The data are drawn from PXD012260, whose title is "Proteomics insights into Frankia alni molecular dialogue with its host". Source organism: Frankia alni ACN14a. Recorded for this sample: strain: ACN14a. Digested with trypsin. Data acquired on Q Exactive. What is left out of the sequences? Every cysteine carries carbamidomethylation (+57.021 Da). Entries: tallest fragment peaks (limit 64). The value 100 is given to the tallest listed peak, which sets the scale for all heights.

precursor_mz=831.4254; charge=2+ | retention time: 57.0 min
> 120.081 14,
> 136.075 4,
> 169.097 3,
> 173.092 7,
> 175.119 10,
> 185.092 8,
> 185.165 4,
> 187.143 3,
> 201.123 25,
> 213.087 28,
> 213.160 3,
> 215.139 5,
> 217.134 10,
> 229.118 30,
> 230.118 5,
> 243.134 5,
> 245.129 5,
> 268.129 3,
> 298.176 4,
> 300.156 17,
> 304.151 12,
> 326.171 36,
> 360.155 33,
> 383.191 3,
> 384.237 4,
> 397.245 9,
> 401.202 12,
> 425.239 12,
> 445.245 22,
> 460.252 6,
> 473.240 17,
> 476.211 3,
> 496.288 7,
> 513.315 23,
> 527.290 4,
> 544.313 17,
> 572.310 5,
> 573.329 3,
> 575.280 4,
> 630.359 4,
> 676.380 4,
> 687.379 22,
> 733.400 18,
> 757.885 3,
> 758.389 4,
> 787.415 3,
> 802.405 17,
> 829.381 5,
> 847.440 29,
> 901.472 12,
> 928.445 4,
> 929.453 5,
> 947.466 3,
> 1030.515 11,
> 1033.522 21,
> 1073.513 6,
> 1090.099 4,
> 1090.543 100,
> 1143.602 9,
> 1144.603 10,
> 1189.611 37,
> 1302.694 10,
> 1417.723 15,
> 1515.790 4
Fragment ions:
  1090.54 y10+
  1189.61 y11+
  326.17 internal-PDL
  360.16 b3+
  229.12 internal-DL
  847.44 y8+
  213.09 internal-PD
  201.12 internal-DL-CO
  513.32 y5+
  445.25 a4+
  1033.52 y9+
  733.40 y7+
  473.24 b4+
  544.31 a5+
  1417.72 y13+
  120.08 imm(F)
  425.24 internal-PDLV
  217.13 a2+
  175.12 y1+
  1302.69 y12+
  185.09 internal-PD-CO
  496.29 y5-NH3+
  1073.51 y10-NH3+
  245.13 b2+
  572.31 b5+
  929.45 b8+
  136.08 imm(Y)
  185.17 internal-LV-CO
  676.38 y6+
  758.39 y14++ 13C
  213.16 internal-LV
  169.10 internal-PA
  757.89 y14++
Possible sequences:
- FPDLVGWNGYPAGLR [0.99]
Elemental formula: C79H112N20O20
Protein: Secreted protein (Partial match) (FRAAL4360, Q0RHM4)
Residues: 241-255
Observed mass: 1660.836 Da